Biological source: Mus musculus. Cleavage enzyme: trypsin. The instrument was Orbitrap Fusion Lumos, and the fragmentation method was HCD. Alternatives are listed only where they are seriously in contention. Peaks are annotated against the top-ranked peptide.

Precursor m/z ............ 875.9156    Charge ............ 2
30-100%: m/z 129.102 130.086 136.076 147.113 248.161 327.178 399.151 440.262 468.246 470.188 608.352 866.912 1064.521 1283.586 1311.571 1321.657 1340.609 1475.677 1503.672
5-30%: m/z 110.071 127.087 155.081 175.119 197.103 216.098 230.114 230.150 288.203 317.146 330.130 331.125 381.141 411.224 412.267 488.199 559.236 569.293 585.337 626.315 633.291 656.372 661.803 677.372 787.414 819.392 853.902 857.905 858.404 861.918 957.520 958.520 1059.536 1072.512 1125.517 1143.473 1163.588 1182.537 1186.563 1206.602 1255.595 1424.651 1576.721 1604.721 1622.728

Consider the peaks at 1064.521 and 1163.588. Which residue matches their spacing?
The interval measures 99.067 and matches valine (V), residue mass 99.068.

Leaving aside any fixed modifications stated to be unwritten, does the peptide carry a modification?
The answer is no.

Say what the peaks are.
y1 175.119
y2 288.203
y5 585.337
y6 656.372
y7 787.414
y9 1064.521
y10 1163.588
y12 1321.657
b3 331.125
b15 1576.721
b5-17 470.188
internal-PEAI 411.224
imm(Y) 136.076

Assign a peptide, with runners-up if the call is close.
  DSQVGTVNYMAPEAIR [90%]

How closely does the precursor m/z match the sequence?
That is an error of -10.8 ppm, since the calculated m/z is 875.9251.

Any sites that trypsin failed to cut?
Missed cleavages: none.